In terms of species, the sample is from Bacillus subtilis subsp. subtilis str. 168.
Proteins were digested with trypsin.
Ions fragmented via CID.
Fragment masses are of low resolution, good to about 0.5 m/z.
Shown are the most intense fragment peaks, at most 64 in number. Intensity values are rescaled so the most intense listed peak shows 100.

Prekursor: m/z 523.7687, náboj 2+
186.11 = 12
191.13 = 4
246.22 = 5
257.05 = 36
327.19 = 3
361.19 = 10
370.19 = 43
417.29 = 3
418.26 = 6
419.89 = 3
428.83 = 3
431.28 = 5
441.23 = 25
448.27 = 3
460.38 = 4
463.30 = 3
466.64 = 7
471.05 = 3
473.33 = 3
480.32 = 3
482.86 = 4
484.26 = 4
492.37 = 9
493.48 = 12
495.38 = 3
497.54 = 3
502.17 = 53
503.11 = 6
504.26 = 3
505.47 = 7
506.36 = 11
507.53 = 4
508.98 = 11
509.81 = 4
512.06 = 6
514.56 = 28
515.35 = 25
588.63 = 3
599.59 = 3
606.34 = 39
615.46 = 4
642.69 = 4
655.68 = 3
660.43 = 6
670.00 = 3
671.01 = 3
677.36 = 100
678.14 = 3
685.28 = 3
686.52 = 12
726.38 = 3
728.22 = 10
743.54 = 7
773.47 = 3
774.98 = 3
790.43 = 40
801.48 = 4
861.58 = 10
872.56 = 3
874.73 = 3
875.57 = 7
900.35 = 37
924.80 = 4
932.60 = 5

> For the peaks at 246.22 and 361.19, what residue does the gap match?
Peak-to-peak difference 114.97; matches aspartate (D), residue mass 115.03.

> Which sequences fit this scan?
(+43.01)-AAALANMDVK [0.90]

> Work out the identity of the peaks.
186.11  b2+
246.22  y2+
257.05  b3+
361.19  y3+
370.19  b4+
431.28  y8++
441.23  b5+
492.37  y4+
514.56  precursor-H2O++
606.34  y5+
677.36  y6+
686.52  b7+
790.43  y7+
801.48  b8+
861.58  y8+
900.35  b9+
932.60  y9+

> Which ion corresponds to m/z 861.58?
That peak, m/z 861.58, is y8+: the last 8 residues (ALANMDVK), charge 1+.

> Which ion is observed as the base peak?
m/z 677.36 is identified as y6+, representing the last 6 residues (ANMDVK), charge 1+.